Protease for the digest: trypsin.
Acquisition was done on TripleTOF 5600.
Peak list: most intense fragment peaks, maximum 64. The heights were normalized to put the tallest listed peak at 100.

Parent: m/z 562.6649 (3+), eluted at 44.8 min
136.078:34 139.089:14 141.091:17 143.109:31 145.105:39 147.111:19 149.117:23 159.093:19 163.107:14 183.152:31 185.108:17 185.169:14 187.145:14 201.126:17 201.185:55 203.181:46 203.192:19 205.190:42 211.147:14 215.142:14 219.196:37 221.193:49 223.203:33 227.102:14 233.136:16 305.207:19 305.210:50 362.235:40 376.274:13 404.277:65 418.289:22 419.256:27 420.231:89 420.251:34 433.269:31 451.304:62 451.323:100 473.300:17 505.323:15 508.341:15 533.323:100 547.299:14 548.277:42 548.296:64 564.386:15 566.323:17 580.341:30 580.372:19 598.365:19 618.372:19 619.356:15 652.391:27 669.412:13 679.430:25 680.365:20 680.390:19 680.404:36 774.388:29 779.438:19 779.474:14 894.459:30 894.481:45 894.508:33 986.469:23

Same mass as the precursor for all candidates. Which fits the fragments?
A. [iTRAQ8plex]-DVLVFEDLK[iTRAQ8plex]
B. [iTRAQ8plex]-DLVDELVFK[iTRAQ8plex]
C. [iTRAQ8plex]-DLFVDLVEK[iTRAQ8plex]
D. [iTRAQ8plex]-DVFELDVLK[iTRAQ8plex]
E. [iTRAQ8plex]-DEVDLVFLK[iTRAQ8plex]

Option C.

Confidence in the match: 0.99
Annotated peaks: [(305.210, "cleaved tag"), (451.323, "y1"), (505.323, "a2"), (533.323, "b2"), (580.372, "y2"), (652.391, "a3"), (679.430, "y3"), (680.390, "b3"), (779.474, "b4"), (894.481, "b5")]